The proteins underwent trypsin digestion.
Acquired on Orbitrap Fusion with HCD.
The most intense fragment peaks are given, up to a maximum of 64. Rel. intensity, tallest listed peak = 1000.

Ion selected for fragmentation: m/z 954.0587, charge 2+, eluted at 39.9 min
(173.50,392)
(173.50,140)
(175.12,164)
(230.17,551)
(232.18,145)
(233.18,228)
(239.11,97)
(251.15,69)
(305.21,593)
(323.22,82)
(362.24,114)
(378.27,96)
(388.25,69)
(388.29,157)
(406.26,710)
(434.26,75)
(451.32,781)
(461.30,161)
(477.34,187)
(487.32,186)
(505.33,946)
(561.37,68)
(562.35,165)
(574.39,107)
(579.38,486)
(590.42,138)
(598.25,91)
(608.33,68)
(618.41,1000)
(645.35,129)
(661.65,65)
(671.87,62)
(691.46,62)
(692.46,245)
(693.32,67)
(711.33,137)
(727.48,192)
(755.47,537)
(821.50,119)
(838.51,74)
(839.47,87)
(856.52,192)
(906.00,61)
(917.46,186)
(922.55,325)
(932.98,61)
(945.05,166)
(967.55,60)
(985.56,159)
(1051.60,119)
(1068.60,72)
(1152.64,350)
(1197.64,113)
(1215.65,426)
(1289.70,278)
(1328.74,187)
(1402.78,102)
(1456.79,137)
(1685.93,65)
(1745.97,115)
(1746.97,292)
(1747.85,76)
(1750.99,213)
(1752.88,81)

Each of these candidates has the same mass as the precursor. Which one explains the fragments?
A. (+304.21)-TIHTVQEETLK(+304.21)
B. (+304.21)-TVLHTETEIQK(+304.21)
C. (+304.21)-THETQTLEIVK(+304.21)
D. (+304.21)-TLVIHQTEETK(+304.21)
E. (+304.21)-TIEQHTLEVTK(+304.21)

Answer B: (+304.21)-TVLHTETEIQK(+304.21). The matched b and y ions number 5 for A, 20 for B, 3 for C, 6 for D and 3 for E.

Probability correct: 0.99
Annotated peaks:
- b3, 618.41
- b2, 505.33
- y1, 451.32
- b1, 406.26
- cleaved tag, 305.21
- b4, 755.47
- y2, 579.38
- b8, 1215.65
- y7, 1152.64
- y5, 922.55
- y8, 1289.70
- y3, 692.46
- a4, 727.48
- b5, 856.52
- b9, 1328.74
- a2, 477.34
- b2-18, 487.32
- precursor-18^2, 945.05
- y2-17, 562.35
- b6, 985.56
- a3, 590.42
- b10, 1456.79
- y8^2, 645.35
- y6, 1051.60
- y4, 821.50
- b8-18, 1197.64
- y9, 1402.78
- int(HT), 239.11
- a1, 378.27
- b5-18, 838.51
- b7-18, 1068.60
- int(LH), 251.15
- b8^2, 608.33
- y2-18, 561.37
- b6-18, 967.55